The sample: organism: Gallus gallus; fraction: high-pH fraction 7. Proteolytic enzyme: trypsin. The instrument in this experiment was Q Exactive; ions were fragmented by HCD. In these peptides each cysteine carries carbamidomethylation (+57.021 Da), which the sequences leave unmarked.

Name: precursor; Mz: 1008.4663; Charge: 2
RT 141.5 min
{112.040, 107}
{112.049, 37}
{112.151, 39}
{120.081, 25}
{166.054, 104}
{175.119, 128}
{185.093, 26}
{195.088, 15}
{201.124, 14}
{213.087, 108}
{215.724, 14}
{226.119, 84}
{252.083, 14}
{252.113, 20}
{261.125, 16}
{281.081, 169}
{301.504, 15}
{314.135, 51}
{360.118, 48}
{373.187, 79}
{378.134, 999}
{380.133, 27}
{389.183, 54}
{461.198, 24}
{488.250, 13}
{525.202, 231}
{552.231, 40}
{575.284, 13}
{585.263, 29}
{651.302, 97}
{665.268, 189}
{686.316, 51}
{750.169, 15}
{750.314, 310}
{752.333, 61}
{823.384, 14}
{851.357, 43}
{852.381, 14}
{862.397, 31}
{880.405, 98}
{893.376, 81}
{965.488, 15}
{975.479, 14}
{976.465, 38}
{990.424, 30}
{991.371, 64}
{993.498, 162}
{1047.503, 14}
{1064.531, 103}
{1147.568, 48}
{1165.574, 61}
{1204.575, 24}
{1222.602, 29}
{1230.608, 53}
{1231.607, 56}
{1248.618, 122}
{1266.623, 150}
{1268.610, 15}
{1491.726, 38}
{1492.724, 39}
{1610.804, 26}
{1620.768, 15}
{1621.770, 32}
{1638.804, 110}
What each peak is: {"120.081": "Imm-F", "166.054": "y1", "185.093": "internal PD-CO", "195.088": "b2", "201.124": "internal VT", "213.087": "internal PD", "226.119": "internal PQ", "281.081": "y2", "314.135": "y3-CH4SO", "360.118": "y3-H2O", "373.187": "internal PQF", "378.134": "y3", "488.250": "b9-H2O++", "525.202": "y4", "552.231": "b5", "585.263": "internal PQFPD", "651.302": "b6", "686.316": "y6-CH4SO", "750.314": "y6", "851.357": "y7", "862.397": "b8-H2O", "880.405": "b8", "975.479": "b9-H2O", "976.465": "b9-NH3", "993.498": "b9", "1047.503": "b10-NH3", "1064.531": "b10", "1147.568": "b11-H2O", "1165.574": "b11", "1248.618": "b12-H2O", "1266.623": "b12", "1491.726": "b14", "1492.724": "b14 13C", "1610.804": "a15", "1621.770": "b15-NH3", "1638.804": "b15"}
Best hit: GHNGWVTQIATTPQFPDM(ox)
Estimated probability: 99%
Modified residues: oxidation on M18 | Elemental formula: C89H130N24O28S | Calculated monoisotopic mass: 2014.9207 Da | Bond coverage: 12 of 17 | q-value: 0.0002 | Stretches of unproven order: G1-H2, N3-W5, T7-Q8, P13-Q14